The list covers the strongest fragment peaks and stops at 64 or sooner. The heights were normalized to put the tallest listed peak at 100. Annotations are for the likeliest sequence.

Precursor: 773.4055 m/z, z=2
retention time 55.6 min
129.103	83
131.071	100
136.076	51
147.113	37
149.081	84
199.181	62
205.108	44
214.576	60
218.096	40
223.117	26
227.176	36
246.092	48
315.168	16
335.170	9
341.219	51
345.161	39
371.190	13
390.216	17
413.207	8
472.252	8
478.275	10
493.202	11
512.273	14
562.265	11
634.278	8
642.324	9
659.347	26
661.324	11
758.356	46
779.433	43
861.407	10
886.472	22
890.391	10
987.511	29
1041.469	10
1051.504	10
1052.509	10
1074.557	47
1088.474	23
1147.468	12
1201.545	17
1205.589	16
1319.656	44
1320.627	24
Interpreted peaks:
y6 659.347
y8 +NI 886.472
y9 +T 987.511
y10 +S 1074.557
y11 +M 1205.589
y12 +N 1319.656
b2 +II 227.176
b3 +N 341.219
b4 +M 472.252
b6-18 642.324
a2 199.181
int. GAIE 371.190
Matches:
1. IINMSTNINGAIER - 0.90
Modified residues: none
Chemical formula: C64H112N20O22S
Theoretical neutral mass: 1544.7981 Da
Share of listed intensity explained: 28%
Bond coverage: 6 of 13
Protein: Asparagine-rich protein (PF3D7_0410800, Q9U0I0)
Position in protein: 443-456
Neutral mass: 1544.796 Da

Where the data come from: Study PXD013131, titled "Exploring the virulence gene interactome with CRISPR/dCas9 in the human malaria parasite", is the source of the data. Source organism: Plasmodium falciparum 3D7. Conditions of this sample: strain: 3D7. Proteolysis: trypsin. Acquisition details: instrument Q Exactive HF-X, fragmentation HCD.